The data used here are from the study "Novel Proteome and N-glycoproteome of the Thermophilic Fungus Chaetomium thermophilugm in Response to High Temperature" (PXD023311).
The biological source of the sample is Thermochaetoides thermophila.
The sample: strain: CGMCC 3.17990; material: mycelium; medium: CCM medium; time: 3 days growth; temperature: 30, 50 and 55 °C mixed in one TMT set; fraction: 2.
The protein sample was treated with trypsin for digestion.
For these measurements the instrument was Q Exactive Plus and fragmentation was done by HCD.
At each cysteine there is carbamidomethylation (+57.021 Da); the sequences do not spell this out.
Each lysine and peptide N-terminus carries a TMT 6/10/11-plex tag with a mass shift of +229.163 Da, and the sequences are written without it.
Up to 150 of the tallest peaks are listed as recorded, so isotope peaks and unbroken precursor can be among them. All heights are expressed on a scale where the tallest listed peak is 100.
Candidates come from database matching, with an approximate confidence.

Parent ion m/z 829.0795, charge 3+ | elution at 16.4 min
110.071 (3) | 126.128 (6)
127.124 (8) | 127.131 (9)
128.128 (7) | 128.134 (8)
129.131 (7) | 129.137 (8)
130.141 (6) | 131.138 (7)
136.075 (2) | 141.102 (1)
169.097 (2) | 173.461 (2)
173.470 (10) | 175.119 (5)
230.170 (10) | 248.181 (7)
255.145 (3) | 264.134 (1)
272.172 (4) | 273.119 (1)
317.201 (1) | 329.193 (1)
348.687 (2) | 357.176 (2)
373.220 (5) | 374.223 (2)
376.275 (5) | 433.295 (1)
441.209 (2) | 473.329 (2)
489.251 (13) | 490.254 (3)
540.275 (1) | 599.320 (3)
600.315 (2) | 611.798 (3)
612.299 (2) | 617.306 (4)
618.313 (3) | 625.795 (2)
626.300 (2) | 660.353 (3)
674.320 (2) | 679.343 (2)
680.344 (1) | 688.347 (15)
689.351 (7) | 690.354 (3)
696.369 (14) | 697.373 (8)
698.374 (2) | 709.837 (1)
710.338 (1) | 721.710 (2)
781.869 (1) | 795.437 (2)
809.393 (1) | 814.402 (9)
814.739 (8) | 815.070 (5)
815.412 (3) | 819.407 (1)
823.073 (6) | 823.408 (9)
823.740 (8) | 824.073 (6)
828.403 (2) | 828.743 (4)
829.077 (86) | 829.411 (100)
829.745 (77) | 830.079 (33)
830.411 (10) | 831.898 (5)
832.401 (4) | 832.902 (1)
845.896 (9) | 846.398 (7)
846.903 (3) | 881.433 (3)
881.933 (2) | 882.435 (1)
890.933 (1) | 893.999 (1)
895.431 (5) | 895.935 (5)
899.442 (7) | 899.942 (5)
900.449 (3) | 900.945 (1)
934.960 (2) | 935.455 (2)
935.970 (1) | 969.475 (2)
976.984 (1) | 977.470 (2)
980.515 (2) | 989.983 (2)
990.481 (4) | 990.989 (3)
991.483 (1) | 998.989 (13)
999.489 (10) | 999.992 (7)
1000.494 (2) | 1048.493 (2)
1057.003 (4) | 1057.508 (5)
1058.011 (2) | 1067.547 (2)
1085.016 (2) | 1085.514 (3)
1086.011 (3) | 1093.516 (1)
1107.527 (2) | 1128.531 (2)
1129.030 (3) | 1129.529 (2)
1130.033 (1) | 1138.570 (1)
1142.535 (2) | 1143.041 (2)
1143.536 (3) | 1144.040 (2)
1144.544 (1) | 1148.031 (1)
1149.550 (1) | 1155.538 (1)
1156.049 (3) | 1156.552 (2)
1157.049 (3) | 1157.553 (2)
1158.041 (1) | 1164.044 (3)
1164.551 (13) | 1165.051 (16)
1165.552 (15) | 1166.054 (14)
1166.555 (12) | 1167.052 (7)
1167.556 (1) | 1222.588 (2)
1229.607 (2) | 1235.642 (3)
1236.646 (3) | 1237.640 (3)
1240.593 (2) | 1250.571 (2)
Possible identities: no peptide assigned
Neutral mass: 2484.217 Da